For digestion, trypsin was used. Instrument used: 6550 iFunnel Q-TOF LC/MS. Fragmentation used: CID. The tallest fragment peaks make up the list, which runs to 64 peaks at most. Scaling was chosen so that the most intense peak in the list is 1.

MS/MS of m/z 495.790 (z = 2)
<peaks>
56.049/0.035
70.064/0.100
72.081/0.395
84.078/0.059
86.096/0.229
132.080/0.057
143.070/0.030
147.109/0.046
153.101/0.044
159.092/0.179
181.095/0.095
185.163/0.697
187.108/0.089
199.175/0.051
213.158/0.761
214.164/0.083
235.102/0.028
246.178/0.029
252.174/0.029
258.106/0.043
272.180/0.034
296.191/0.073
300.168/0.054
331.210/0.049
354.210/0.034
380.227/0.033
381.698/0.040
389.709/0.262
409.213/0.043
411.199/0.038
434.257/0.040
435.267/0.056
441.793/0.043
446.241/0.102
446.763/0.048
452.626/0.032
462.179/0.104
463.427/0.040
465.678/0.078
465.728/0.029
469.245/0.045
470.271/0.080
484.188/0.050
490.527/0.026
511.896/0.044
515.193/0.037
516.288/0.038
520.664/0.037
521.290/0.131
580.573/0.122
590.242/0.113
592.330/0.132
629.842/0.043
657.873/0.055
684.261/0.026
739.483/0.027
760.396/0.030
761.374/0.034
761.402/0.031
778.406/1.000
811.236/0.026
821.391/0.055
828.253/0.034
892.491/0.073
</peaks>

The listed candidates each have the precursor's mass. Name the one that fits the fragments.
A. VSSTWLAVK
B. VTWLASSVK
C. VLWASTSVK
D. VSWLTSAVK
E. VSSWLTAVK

Candidate C.

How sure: 90%
Fragment ions: y7 (778.406) | b2 (213.158) | a2 (185.163) | imm V (72.081) | y7^2+ (389.709) | imm L/I (86.096) | imm W (159.092) | y6 (592.330) | y5 (521.290) | y8^2+ (446.241) | internal SV (187.108) | b2 iso1 (214.164) | b4 (470.271) | internal LW (300.168) | y4 (434.257) | y7-NH3 (761.374) | y7-H2O (760.396) | y2 (246.178)